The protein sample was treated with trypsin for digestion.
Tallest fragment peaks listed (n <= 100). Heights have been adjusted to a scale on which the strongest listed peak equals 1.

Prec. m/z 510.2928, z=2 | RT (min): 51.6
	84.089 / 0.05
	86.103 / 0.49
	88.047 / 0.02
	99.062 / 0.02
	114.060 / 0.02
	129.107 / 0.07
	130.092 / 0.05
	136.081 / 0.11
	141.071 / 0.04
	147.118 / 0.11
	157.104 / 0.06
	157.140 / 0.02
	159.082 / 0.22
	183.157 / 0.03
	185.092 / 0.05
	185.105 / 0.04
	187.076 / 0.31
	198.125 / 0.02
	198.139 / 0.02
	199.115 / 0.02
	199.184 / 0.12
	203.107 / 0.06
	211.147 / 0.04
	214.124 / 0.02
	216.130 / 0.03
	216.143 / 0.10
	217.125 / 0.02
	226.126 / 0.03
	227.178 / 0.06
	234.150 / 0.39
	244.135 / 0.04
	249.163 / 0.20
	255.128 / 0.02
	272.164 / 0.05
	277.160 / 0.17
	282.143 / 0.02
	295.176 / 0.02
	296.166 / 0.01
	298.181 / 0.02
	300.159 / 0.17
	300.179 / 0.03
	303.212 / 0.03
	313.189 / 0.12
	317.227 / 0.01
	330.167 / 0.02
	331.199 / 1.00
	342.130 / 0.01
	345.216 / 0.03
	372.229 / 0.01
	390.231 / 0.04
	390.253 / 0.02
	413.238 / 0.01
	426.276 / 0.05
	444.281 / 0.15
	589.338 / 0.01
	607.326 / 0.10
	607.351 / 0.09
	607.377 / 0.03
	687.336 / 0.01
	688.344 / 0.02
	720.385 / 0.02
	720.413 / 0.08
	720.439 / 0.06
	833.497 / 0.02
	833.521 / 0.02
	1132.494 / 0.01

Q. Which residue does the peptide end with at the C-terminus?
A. Lysine, symbol K.

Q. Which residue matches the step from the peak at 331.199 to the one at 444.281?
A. The gap equals 113.082 and corresponds to leucine or isoleucine (L/I), which has a residue mass of 113.084.

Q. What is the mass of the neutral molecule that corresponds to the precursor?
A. 1018.571 Da, obtained as 2 × (m/z − 1.00728).

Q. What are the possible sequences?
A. {"DALIYLPSK": "99%"}

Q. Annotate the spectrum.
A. 129.107 (y1-H2O), 130.092 (y1-NH3), 147.118 (y1), 159.082 (a2), 185.092 (PS internal), 187.076 (b2), 199.184 (LI-CO internal), 211.147 (LP internal), 214.124 (y4-NH3²⁺), 216.130 (y2-H2O), 217.125 (y2-NH3), 227.178 (LI internal), 234.150 (y2), 249.163 (IY-CO internal), 272.164 (a3), 277.160 (IY internal), 282.143 (b3-H2O), 295.176 (y5-H2O²⁺), 298.181 (LPS internal), 300.159 (b3), 313.189 (y3-H2O), 331.199 (y3), 413.238 (b4), 426.276 (y4-H2O), 444.281 (y4), 589.338 (y5-H2O), 607.351 (y5), 720.439 (y6), 833.521 (y7)

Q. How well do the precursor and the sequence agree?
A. Error +1.1 ppm vs. calculated m/z 510.2922.

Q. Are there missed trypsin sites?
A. No, none.

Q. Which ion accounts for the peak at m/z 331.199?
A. For m/z 331.199, the assignment is y3: the last 3 residues (PSK), charge 1+.